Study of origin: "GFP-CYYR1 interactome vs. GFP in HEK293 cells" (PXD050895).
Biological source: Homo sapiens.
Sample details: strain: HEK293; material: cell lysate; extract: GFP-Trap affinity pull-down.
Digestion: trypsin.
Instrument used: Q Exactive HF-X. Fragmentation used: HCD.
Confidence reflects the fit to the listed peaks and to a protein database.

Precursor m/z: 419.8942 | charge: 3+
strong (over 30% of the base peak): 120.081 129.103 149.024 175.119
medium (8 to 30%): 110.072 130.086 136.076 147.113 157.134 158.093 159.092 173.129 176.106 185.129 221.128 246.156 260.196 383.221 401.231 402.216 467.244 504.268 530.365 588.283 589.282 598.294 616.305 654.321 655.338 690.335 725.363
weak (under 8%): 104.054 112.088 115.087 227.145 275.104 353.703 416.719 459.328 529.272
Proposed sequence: TPKGPSSVEDIK
Certainty: fairly confident
Other contenders: -
Modifications: none | Theoretical neutral mass: 1256.6612 Da | Error: -0.4 ppm | Matched intensity: 21% | Bonds covered: 4 of 11 | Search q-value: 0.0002 | Organism: Homo sapiens
Identified fragments: y1-H2O at 129.10, y1-NH3 at 130.09, y1 at 147.11, y2 at 260.20, y4 at 504.27, b7 at 655.34
Further peaks fit a co-eluting peptide: ERSGVSLAALKK/3 at m/z 420.25, with y4 at 459.33, b5 at 529.27, y5 at 530.37, b6 at 616.31